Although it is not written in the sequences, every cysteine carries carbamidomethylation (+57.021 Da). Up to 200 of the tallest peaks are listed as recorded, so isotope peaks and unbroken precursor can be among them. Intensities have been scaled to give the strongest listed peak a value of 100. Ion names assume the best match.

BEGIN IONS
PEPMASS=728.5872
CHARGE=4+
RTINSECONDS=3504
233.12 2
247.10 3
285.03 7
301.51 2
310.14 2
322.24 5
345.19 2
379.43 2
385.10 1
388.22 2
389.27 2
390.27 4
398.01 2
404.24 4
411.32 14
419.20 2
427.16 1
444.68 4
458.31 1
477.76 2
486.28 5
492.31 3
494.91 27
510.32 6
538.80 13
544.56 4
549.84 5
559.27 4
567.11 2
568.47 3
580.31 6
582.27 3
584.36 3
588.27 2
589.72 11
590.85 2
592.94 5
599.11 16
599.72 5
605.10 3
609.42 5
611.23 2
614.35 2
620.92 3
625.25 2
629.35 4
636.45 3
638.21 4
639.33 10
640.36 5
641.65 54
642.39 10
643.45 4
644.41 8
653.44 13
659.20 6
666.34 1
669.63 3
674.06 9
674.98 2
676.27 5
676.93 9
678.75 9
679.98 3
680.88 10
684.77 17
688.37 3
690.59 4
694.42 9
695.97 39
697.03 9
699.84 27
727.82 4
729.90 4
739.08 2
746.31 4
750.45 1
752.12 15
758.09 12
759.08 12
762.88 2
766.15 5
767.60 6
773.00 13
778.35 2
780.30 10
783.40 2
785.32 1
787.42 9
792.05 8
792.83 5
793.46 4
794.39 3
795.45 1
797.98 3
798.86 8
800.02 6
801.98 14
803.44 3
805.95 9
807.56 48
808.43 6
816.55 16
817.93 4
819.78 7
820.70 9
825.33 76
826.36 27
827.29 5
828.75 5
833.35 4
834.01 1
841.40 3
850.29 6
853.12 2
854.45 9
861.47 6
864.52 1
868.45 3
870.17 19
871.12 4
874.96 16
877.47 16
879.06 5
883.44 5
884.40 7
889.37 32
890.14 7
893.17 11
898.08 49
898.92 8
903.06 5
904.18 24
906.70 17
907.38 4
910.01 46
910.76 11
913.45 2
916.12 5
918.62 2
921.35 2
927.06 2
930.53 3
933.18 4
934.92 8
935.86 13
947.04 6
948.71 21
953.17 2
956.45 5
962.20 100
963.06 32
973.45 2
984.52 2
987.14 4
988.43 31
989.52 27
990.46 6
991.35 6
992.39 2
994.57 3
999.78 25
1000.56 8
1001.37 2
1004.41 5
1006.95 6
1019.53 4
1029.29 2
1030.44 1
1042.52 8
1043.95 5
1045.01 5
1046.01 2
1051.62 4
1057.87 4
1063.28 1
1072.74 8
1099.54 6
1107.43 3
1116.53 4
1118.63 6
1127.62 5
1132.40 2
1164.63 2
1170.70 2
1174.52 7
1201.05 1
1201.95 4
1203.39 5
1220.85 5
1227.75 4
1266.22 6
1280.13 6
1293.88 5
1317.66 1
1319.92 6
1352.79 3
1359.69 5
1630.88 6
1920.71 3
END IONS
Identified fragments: 962.20 is b18²⁺, 825.33 is y7, 641.65 is b18³⁺, 898.08 is b17²⁺, 807.56 is b16-H2O²⁺, 695.97 is b19³⁺, 889.37 is b17-H2O²⁺ or b17-NH3²⁺, 988.43 is y8, 494.91 is y8²⁺, 826.36 is y7 iso1, 599.11 is b17³⁺, 816.55 is b16²⁺, 877.47 is y23³⁺, 411.32 is y3 or b4, 773.00 is b15²⁺, 758.09 is b21³⁺, 639.33 is y5, 787.42 is b8-H2O, 510.32 is y4, 1116.53 is y9, 310.14 is y2
Potential peptides:
1. SPPEISHGVVAHMSDSYQYGEEVTYK isolated at M+1 (prob. 80%)
2. SPPEISHGVVAHMSDSYQ(deam)YGEEVTYK (prob. 5%)
Measured neutral mass: 2910.320 Da (M+1 peak)

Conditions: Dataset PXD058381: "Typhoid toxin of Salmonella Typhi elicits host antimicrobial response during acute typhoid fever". Sample organism: Homo sapiens. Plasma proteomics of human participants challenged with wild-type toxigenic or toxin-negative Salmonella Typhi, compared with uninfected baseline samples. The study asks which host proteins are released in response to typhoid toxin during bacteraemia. Digestion was done with trypsin. Fragmentation: CID; instrument: LTQ Orbitrap Elite. Fragments were measured at unit resolution, so match them within 0.5 m/z.